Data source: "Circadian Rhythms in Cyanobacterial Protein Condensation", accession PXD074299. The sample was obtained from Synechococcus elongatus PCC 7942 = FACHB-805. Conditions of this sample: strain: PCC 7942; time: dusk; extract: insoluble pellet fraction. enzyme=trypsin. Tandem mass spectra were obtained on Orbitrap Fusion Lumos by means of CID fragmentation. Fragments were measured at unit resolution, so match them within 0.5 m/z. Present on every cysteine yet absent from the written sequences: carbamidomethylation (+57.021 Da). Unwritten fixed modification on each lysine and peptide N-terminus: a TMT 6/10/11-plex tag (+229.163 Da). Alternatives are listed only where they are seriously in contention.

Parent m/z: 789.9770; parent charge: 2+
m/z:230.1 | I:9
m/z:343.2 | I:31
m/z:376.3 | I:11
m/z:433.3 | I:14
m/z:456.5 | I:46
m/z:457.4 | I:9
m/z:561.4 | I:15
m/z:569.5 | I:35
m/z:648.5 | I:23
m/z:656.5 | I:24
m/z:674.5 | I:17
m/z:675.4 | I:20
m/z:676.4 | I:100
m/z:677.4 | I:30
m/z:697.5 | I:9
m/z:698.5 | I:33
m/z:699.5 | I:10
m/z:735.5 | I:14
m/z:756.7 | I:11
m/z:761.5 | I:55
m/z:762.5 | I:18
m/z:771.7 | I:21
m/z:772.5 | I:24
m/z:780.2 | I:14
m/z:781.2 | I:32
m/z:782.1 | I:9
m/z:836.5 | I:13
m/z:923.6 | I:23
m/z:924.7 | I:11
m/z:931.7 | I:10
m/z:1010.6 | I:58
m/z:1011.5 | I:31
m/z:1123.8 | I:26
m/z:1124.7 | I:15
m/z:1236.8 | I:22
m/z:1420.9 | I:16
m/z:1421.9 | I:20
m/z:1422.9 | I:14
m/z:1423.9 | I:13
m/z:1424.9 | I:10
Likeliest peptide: LLISSTSSGAGK
Est. probability: 99%
Mods: only the fixed ones
Monoisotopic mass: 1577.9394 Da
Mass error: +0.0 ppm
Protein match: Dethiobiotin synthase (Synpcc7942_2112, Q31LC7)
Species: Synechococcus elongatus
Neutral mass: 1577.939 Da
Assigned peaks:
343.2	b1
376.3	y1
433.3	y2
456.5	b2
457.4	b2 M+1
561.4	y4
569.5	b3
648.5	y5
656.5	b4
735.5	y6
781.2	precursor-18(2+)
836.5	y7
923.6	y8
924.7	y8 M+1
931.7	b7
1010.6	y9
1011.5	y9 M+1
1123.8	y10
1124.7	y10 M+1
1236.8	y11